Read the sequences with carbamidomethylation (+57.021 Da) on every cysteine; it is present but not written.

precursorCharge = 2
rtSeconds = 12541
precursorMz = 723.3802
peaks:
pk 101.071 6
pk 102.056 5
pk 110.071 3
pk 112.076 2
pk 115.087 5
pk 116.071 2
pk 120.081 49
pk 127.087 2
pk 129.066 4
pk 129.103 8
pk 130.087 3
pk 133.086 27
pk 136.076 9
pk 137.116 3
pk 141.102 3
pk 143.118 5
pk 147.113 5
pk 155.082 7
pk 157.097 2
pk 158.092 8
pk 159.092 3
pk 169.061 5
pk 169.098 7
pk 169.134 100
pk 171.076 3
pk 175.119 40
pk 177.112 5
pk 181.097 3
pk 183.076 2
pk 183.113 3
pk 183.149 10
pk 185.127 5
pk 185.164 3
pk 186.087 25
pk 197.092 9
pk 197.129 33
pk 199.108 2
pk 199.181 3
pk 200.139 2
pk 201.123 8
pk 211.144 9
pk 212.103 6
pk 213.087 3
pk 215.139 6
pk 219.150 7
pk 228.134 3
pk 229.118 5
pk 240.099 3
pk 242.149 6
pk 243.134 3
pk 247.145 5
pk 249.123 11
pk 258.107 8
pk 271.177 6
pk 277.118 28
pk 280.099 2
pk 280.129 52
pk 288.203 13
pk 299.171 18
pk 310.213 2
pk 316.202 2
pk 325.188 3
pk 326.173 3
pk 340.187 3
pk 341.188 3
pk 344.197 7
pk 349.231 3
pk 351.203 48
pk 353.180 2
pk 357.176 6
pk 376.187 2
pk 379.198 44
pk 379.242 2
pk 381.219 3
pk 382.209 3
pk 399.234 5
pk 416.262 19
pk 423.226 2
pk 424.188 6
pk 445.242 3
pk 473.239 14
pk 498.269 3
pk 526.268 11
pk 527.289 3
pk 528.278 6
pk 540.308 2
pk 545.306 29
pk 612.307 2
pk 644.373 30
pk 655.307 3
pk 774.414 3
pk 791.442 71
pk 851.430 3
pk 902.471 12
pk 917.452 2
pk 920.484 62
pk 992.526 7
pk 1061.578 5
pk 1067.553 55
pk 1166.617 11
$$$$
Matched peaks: y1 +R (175.119), y2 +L (288.203), y3 +Q (416.262), y4 +E (545.306), y5 +V (644.373), y6 +F (791.442), y7 +E (920.484), y8 +F (1067.553), y9 +V (1166.617), b2 +(-17.03)-QA (183.076), b3 +P (280.129), b4 +V (379.198), b5 +F (526.268), b6 +E (655.307), y1-NH3 (158.092), y2-NH3 (271.177), y3-NH3 (399.234), y4-H2O (527.289), y4-NH3 (528.278), y6-NH3 (774.414), y7-H2O (902.471), a2 (155.082), a4 (351.203), a5 (498.269), int. AP-CO (141.102), int. AP (169.098), int. PV-CO (169.134), int. PV (197.129), int. VE-CO (201.123), int. VF-CO (219.150), int. VE (229.118), int. EQ-H2O (240.099), int. QL (242.149), int. VF (247.145), int. FE-CO (249.123), int. EQ (258.107), int. FE (277.118), int. PVF (344.197), int. VEQ (357.176), int. VFE (376.187), int. FEF (424.188), int. PVFE (473.239), immonium Q (101.071), immonium E (102.056), immonium F (120.081)
Putative peptide: (-17.03)-QAPVFEFVEQLR 99%
Theoretical neutral mass: 1444.7351 Da; Mass error: +7.5 ppm; Bonds covered: 10 of 11; From protein: Fatty acid synthase (FASN, P49327); Residues: 655-666; Observed mass: 1444.746 Da; Residues whose order the peaks leave open: Q1-A2

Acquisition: Sample: Homo sapiens. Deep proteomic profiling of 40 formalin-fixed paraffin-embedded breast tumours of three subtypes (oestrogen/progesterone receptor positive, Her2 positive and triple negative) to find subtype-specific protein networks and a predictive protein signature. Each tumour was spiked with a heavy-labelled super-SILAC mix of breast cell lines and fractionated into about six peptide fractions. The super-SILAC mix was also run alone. The sample: material: breast tumour tissue (FFPE) spiked with super-SILAC mix. MS/MS fragmentation: HCD.